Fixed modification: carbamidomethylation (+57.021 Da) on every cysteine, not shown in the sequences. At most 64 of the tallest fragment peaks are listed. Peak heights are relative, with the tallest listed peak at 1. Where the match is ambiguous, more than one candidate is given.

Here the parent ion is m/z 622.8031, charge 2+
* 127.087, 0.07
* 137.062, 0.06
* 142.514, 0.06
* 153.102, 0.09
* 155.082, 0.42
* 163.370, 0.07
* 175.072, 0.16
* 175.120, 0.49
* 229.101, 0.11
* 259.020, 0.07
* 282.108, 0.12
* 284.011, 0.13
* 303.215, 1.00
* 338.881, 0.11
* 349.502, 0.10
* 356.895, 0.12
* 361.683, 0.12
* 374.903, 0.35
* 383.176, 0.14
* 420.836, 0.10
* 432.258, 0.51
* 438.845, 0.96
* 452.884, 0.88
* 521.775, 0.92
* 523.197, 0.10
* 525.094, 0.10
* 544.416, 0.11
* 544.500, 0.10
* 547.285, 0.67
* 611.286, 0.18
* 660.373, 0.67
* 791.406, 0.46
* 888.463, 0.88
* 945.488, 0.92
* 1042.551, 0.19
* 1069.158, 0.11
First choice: DSPGPMLDEKR, almost certain, 99%
Modified residues: none
Formula: C51H85N15O19S
Monoisotopic mass: 1243.5867 Da
Explained intensity: 68%
Bond coverage: 9 of 10
Species: Homo sapiens
Neutral mass: 1243.592 Da
Order not fixed by the main ion series: D1-S2
Fragment ions:
y1	175.120
y2	303.215
y3	432.258
y4	547.285
y5	660.373
y6	791.406
y7	888.463
y8	945.488
y9	1042.551
y9²⁺	521.775
b3-H2O	282.108
a2	175.072
PG-CO internal	127.087
PG internal	155.082
PM internal	229.101
PGPM internal	383.176
PGPMLD internal	611.286

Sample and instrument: The sample was taken from Homo sapiens. The technique used to fragment the peptides was HCD.